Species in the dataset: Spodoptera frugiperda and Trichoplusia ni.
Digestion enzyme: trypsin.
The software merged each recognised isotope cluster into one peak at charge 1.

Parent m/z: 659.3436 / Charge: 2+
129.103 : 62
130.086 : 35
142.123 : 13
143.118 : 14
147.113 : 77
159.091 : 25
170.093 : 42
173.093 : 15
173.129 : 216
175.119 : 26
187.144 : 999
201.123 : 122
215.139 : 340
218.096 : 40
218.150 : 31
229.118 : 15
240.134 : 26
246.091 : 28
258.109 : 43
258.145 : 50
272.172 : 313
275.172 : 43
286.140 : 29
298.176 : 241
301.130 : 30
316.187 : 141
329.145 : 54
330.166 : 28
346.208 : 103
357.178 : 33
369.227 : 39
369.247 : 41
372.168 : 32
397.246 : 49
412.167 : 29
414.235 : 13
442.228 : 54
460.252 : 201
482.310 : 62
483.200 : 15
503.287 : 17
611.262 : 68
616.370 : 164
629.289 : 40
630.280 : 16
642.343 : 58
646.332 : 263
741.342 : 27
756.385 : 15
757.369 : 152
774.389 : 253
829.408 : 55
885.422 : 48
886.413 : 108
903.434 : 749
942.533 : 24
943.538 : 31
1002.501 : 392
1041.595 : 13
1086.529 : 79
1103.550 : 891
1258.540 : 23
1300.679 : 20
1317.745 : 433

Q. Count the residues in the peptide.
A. Peptide length = 11 residues.

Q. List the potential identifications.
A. TLTVEQWNAQK (prob. 99%)

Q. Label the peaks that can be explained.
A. 187.144 [a2], 1103.550 [y9], 903.434 [y7], 1002.501 [y8], 215.139 [b2], 646.332 [y5], 774.389 [y6], 298.176 [b3-H2O], 173.129 [int. TV-CO], 460.252 [y4], 757.369 [y6-NH3], 316.187 [b3], 201.123 [int. TV], 886.413 [y7-NH3], 346.208 [y3], 1086.529 [y9-NH3], 147.113 [y1], 129.103 [y1-H2O], 258.145 [y2-NH3], 397.246 [b4-H2O], 885.422 [y7-H2O], 258.109 [int. EQ], 275.172 [y2], 130.086 [y1-NH3], 357.178 [int. VEQ], 372.168 [int. WNA], 301.130 [int. WN], 330.166 [int. TVE], 159.091 [W immonium], 229.118 [int. VE]

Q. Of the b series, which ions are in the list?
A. b2 and b3.